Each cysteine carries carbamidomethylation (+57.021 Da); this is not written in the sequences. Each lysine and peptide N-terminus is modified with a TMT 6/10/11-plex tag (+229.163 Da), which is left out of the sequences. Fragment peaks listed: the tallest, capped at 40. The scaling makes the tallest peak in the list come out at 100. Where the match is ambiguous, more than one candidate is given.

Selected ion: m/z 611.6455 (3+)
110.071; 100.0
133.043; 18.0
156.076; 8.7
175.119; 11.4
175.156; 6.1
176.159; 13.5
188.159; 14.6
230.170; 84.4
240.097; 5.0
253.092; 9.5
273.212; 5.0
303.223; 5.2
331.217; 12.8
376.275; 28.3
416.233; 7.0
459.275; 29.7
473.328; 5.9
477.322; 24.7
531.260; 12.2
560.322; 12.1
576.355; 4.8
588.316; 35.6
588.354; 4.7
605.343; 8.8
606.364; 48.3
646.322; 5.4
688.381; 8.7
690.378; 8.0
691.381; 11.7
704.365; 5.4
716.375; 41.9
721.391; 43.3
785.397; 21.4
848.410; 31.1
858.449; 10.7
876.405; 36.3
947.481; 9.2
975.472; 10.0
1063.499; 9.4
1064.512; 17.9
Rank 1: TQEQCVHN(+0.98)ETK
Probability correct: 99%
Modified residues: deamidation on N8
Formula: C70[13C]8H127N19[15N]2O27S
Precursor mass error: +0.4 ppm
Matched intensity: 78%
Bonds covered: 10 of 10
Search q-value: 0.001
Taxon: Homo sapiens
Observed mass: 1831.915 Da
Matched peaks:
110.071	immonium H
230.170	whole tag
606.364	y3
721.391	y4
716.375	b4
876.405	b5
588.316	b3
848.410	a5
459.275	b2
376.275	y1
477.322	y2
133.043	immonium C(cam)
331.217	b1
560.322	a3
858.449	y5
975.472	b6
253.092	internal HN(+0.98)
947.481	a6
688.381	a4
704.365	y4-NH3
303.223	a1
588.354	y3-H2O

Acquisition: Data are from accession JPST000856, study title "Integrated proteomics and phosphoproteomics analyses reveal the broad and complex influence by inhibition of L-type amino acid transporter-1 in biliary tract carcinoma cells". The sample was taken from Homo sapiens. Experimental condition: strain: KKU-100; material: biliary tract cancer cells; extract: whole proteome. The digestion used trypsin. Data were collected on Q Exactive.